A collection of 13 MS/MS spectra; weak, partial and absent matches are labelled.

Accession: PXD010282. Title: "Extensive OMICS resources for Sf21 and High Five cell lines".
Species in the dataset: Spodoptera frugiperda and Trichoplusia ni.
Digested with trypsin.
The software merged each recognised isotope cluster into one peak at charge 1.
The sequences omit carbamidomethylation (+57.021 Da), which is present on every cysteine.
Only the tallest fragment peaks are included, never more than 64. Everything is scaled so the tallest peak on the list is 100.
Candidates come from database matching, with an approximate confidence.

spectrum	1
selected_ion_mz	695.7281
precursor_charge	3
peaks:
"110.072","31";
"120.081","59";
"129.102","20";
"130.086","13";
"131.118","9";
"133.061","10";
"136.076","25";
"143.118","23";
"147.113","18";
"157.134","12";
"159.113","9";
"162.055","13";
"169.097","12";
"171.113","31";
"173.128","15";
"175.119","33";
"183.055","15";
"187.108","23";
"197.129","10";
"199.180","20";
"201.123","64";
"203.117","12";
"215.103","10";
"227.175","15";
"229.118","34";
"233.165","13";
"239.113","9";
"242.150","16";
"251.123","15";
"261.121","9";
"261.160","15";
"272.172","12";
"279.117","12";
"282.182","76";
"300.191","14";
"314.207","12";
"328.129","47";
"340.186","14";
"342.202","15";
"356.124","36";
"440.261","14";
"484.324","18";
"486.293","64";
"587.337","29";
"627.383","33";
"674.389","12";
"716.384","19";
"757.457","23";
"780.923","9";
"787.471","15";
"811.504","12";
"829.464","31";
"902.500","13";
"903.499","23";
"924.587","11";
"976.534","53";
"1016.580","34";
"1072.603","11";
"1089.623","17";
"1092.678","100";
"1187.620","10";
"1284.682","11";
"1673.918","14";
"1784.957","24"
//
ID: unidentified
Neutral mass: 2084.162 Da

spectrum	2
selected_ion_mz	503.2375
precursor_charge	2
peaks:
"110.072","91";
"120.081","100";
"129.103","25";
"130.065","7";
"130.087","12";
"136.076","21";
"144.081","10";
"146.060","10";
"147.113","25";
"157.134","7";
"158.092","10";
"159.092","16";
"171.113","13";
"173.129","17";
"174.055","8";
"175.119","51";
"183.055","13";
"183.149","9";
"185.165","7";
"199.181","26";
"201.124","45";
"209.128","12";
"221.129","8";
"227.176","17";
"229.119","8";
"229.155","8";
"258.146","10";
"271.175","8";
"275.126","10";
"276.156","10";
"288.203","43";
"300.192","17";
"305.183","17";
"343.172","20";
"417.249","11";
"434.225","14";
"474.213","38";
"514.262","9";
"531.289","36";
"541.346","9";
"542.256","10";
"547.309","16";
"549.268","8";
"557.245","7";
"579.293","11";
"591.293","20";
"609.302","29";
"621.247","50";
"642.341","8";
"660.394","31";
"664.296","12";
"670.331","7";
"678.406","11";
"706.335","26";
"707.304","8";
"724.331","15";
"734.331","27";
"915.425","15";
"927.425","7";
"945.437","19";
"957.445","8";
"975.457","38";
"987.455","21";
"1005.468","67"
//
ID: none found
Neutral mass: 1004.460 Da

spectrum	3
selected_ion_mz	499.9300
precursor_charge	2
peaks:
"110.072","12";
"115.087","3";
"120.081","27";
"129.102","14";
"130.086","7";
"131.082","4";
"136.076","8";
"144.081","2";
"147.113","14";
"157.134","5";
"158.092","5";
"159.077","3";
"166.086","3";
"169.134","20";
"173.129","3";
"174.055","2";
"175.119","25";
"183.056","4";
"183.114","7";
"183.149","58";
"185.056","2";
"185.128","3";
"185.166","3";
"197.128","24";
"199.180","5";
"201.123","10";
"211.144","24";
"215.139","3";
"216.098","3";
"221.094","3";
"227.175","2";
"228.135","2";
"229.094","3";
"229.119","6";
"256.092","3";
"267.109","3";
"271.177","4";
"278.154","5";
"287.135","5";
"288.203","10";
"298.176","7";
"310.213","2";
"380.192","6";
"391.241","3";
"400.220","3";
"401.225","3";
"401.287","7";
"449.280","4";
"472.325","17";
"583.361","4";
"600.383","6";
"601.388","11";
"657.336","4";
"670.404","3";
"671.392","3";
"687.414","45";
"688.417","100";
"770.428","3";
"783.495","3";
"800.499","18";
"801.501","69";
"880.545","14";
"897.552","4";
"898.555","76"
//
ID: none found
Neutral mass: 997.845 Da

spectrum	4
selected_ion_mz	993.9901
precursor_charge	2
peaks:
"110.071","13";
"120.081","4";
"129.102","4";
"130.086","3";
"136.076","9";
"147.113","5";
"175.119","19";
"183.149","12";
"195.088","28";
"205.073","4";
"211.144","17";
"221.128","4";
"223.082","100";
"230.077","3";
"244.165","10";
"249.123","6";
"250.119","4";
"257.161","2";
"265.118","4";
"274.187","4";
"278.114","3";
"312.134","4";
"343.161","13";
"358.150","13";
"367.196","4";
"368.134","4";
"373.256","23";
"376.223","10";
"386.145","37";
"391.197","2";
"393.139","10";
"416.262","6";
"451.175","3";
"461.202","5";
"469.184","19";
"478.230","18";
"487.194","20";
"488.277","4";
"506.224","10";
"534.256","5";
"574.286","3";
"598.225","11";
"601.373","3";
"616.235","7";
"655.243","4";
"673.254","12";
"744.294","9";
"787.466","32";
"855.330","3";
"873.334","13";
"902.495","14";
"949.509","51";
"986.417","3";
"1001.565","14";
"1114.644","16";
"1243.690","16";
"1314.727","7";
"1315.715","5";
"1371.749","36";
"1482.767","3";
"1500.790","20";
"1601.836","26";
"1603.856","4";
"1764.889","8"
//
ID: unassigned
Neutral mass: 1985.966 Da

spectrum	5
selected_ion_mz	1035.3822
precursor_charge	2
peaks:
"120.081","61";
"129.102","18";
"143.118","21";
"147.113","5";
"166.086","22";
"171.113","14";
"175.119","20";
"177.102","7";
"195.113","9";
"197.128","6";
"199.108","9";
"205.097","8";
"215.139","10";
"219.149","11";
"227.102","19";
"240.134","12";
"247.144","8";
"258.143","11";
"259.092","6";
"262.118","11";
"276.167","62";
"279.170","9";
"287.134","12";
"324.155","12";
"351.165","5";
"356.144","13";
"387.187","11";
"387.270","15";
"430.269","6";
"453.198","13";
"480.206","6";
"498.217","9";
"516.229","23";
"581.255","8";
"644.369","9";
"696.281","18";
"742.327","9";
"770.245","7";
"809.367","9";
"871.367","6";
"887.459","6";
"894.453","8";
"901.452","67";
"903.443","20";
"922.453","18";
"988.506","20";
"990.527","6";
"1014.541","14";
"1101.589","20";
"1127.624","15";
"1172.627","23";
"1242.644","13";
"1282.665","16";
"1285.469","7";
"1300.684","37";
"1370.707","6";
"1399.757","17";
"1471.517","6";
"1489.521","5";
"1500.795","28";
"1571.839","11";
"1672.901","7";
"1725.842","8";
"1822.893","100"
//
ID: no reliable match
Neutral mass: 2068.750 Da

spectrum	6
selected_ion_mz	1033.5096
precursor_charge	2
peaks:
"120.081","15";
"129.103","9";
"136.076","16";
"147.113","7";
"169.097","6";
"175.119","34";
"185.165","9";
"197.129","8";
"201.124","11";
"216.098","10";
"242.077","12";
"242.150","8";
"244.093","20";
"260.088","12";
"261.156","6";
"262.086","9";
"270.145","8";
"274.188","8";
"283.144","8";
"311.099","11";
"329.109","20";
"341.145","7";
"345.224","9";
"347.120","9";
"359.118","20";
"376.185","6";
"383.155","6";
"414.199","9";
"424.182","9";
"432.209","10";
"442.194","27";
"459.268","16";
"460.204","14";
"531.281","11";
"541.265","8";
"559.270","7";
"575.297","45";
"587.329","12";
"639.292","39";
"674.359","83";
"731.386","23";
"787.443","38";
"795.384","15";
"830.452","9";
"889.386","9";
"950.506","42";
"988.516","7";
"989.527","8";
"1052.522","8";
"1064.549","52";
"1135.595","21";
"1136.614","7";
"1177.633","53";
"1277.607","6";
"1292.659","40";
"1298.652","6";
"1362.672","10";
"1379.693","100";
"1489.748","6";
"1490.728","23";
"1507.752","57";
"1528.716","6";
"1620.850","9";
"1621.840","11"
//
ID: no peptide assigned
Neutral mass: 2065.005 Da

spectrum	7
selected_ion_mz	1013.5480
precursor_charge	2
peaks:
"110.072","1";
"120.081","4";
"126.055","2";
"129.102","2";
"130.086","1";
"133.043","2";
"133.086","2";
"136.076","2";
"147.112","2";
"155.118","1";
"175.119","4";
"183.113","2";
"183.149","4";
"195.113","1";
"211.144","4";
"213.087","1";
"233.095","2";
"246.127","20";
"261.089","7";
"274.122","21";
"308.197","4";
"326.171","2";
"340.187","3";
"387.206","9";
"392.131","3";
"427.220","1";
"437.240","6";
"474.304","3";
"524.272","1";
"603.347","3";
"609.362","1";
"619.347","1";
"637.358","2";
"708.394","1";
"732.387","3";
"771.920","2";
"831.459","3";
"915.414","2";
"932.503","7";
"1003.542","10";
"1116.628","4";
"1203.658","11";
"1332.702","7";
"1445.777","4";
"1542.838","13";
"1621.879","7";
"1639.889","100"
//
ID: unidentified
Neutral mass: 2025.081 Da

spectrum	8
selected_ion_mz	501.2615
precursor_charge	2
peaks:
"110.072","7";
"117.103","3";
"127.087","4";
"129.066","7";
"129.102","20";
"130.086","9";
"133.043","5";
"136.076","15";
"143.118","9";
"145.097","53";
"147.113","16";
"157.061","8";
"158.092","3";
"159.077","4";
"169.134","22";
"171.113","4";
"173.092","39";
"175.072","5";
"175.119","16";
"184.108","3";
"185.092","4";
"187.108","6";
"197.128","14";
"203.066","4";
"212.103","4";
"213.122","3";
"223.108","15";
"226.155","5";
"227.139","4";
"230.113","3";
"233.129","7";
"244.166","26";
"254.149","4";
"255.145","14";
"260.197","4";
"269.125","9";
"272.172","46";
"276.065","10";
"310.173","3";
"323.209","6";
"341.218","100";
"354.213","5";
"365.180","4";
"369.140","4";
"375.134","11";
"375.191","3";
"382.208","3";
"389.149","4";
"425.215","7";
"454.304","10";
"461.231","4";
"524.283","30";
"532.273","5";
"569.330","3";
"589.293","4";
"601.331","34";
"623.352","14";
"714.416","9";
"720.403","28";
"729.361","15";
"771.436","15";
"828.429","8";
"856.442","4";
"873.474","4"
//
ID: unknown
Neutral mass: 1000.508 Da

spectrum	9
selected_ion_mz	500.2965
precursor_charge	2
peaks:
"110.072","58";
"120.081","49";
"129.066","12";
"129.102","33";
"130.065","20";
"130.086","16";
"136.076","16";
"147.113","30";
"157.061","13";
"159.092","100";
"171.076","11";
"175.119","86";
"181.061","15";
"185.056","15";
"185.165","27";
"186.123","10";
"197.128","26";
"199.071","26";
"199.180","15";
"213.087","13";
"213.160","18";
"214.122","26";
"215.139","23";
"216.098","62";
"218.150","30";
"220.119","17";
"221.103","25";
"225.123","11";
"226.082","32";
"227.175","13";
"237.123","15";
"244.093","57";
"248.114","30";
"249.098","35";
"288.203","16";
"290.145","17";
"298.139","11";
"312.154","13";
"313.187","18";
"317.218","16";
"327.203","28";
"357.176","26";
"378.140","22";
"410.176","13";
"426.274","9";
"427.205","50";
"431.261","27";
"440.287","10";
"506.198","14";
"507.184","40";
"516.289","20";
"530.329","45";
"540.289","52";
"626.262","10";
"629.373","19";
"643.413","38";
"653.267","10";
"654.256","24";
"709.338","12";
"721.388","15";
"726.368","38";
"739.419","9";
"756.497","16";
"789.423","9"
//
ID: NELIVNVAK
Probability correct: 0.98
Neutral mass: 998.578 Da
Peak assignments: y1+ at 147.113; y2+ at 218.150; y3+ at 317.218; y4+ at 431.261; y5+ at 530.329; y6+ at 643.413; y7+ at 756.497; b2+ at 244.093; b3+ at 357.176; y1-H2O+ at 129.102; y1-NH3+ at 130.086; b2-H2O+ at 226.082; a2+ at 216.098; internal VNV at 313.187; internal IVN at 327.203; internal IVNV at 426.274; internal LIVN at 440.287

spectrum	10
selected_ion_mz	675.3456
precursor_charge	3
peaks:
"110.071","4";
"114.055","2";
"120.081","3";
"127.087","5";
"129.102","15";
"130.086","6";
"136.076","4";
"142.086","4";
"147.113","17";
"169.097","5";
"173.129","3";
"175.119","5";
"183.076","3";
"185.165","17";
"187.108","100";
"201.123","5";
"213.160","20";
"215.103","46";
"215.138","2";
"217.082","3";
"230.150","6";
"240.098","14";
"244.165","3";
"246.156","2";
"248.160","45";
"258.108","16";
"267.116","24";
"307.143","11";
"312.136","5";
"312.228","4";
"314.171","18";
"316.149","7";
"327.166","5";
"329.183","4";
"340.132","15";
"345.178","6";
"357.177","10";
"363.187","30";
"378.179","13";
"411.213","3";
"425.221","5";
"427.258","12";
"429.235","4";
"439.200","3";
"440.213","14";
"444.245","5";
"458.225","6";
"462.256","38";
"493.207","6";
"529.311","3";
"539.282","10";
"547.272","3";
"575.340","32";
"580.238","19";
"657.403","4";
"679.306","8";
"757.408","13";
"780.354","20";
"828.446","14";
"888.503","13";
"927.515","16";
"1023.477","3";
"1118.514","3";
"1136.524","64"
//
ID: none found
Neutral mass: 2023.015 Da

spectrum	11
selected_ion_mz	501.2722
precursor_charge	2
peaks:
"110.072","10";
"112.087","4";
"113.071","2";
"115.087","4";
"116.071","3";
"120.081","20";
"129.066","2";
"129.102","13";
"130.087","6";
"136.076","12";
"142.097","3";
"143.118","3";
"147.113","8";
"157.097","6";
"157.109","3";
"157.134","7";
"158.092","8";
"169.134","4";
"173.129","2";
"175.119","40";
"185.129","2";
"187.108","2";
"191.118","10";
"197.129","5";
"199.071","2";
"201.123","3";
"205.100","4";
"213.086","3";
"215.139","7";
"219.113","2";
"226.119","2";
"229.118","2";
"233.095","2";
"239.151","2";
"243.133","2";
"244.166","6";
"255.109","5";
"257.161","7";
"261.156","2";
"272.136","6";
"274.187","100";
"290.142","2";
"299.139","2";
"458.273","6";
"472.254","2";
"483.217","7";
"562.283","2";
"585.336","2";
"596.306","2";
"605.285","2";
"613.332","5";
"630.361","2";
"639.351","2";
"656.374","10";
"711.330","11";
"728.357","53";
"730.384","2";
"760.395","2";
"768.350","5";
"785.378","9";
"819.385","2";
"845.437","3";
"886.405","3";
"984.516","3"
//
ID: RDVELDVR
Probability correct: 0.85
Neutral mass: 1000.530 Da
Peak assignments: y1+ at 175.119; y2+ at 274.187; y7+ at 845.437; b2+ at 272.136; b5+ at 613.332; b6+ at 728.357; y1-H2O+ at 157.109; y1-NH3+ at 158.092; y2-NH3+ at 257.161; b2-NH3+ at 255.109; b4-NH3+ at 483.217; b5-NH3+ at 596.306; b6-NH3+ at 711.330; a5+ at 585.336; internal VE-CO at 201.123; internal EL-CO at 215.139; internal VE at 229.118; internal EL at 243.133; immonium R-NH3 at 112.087

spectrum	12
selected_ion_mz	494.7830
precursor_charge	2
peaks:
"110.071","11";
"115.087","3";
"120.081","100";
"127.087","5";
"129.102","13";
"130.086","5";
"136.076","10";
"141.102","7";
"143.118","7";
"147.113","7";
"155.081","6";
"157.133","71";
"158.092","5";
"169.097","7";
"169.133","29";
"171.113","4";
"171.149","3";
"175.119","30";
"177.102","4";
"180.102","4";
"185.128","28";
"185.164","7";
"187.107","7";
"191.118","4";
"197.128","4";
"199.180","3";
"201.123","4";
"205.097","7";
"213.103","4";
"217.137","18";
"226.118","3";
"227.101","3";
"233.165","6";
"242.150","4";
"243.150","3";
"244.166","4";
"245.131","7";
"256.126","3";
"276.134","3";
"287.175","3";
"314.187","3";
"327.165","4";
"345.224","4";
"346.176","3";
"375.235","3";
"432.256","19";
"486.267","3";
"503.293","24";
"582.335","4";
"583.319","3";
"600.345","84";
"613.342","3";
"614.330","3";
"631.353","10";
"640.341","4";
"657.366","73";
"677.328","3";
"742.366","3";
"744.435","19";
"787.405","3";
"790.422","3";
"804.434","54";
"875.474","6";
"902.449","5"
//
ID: LMLQQLSR
Probability correct: 0.90
Neutral mass: 987.551 Da
Peak assignments: y1+ at 175.119; y3+ at 375.235; y4+ at 503.293; y5+ at 631.353; y6+ at 744.435; y7+ at 875.474; b2+ at 245.131; b4+ at 486.267; b5+ at 614.330; y1-NH3+ at 158.092; y5-H2O+ at 613.342; a2+ at 217.137

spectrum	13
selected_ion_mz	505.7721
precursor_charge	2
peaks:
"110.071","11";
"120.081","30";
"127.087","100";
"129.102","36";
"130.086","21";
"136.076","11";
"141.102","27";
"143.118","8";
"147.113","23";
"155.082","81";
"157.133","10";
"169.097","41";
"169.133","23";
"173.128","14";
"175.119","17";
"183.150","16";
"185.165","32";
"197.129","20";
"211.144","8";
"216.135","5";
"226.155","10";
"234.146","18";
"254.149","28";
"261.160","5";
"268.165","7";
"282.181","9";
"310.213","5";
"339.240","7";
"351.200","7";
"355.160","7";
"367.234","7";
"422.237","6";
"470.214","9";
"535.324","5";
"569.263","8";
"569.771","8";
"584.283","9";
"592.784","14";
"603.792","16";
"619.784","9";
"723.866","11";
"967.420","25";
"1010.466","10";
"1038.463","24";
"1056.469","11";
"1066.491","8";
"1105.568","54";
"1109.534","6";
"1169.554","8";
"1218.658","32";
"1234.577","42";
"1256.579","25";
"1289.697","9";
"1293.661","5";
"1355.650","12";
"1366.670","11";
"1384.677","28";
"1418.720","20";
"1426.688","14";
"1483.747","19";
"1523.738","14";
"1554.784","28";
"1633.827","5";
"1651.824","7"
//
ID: not identified
Neutral mass: 1009.530 Da